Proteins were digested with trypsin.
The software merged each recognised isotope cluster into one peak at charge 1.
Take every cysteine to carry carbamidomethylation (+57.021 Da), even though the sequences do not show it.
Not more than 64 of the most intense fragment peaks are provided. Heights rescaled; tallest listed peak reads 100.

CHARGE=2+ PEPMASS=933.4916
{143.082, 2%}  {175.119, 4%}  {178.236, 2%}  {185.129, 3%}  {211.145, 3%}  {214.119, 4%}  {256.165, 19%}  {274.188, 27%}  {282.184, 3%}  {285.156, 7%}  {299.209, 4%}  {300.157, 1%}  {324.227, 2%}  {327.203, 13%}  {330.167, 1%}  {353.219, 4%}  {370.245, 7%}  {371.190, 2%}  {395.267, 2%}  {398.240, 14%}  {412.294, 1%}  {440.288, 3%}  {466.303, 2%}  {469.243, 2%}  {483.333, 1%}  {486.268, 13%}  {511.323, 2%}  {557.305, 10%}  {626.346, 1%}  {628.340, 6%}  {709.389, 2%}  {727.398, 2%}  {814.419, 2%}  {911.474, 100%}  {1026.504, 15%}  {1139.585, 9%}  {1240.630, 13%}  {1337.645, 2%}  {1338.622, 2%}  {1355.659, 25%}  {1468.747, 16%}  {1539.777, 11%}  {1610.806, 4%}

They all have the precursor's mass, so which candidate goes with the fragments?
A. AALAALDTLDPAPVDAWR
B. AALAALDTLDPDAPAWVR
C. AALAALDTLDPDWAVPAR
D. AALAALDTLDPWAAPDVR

Candidate D. Count the b and y ions that match: 17 for A, 18 for B, 17 for C and 21 for D.

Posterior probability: 99%
Labelled peaks:
- y1, 175.119
- y2, 274.188
- y4, 486.268
- y5, 557.305
- y6, 628.340
- y7, 814.419
- y8, 911.474
- y9, 1026.504
- y10, 1139.585
- y11, 1240.630
- y12, 1355.659
- y13, 1468.747
- y14, 1539.777
- y15, 1610.806
- b2, 143.082
- b3, 256.165
- b4, 327.203
- b5, 398.240
- b6, 511.323
- b7, 626.346
- b8, 727.398
- y4-NH3, 469.243
- y12-H2O, 1337.645
- y12-NH3, 1338.622
- b8-H2O, 709.389
- a4, 299.209
- a5, 370.245
- int(AL), 185.129
- int(ALD), 300.157
- int(LDT), 330.167
- int(AALD), 371.190